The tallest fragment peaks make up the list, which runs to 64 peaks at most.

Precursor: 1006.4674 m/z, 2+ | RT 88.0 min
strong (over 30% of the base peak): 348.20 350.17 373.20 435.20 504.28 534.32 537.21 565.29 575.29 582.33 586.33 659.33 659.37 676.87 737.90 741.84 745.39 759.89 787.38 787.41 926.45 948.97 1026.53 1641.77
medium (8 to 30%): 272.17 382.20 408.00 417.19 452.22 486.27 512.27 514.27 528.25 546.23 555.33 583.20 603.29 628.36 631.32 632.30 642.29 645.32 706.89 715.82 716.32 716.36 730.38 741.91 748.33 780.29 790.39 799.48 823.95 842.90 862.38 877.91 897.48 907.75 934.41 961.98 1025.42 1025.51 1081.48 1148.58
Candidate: LSGNPIYDAFM(+15.99)GAC(+57.02)LNPR
P(correct): 90%
Formula: C87H134N24O27S2; Share of listed intensity explained: 25%; Cleavages seen: 8 of 17; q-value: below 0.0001; From protein: Delta(24(24(1)))-sterol reductase (sts1, P36209); Protein positions: 183-200; Protein's organism: Schizosaccharomyces pombe; Neutral mass: 2010.920 Da; Order taken from the database: L1-G3, N4-I6, D8-A9, G12-A13, C14-N16, P17-R18
Marked peaks:
y(5) 659.33
b(6) 582.33
b(7) 745.39
y(7) 787.38
b(6)-NH3 565.29
y(2) 272.17
b(5)-NH3 452.22
y(15)^2+ 877.91
y(12)^2+ iso1 716.32
y(8) 934.41
y(12)^2+ 715.82
y(9) 1081.48

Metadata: The material is from Schizosaccharomyces pombe 927. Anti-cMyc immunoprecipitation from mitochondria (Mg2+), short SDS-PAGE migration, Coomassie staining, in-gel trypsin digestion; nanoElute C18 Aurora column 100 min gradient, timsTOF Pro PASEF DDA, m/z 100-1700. Conditions of this sample: material: mitochondria; extract: anti-cMyc immunoprecipitate. Protein cleavage by trypsin. The spectra were recorded on timsTOF Pro.